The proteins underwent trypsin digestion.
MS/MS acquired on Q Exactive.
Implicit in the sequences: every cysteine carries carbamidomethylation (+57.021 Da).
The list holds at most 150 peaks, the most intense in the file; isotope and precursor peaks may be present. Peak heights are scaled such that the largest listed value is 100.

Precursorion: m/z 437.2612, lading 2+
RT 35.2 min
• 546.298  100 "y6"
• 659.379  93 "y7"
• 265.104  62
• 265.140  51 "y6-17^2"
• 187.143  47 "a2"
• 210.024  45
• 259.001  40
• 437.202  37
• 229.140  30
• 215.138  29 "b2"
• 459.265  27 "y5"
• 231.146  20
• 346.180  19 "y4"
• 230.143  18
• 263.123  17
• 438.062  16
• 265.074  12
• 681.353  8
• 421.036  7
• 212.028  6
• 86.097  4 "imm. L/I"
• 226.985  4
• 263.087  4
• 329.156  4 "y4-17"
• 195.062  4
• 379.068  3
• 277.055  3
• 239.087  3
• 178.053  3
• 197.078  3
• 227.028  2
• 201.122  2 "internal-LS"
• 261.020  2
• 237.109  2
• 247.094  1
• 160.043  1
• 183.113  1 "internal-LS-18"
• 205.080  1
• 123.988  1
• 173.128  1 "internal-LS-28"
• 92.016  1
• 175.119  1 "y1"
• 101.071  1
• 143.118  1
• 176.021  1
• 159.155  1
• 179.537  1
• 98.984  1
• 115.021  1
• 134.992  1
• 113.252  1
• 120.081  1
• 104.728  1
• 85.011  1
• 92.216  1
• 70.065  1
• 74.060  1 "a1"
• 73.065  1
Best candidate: TLLSIGGGR (confidence 0.98)
Modifications: none; Molecular formula: C37H68N12O12; Theoretical neutral mass: 872.5080 Da; Precursor error: -0.1 ppm; Share of listed intensity explained: 51%; Backbone bonds with an ion: 5 of 8; Observed mass: 872.508 Da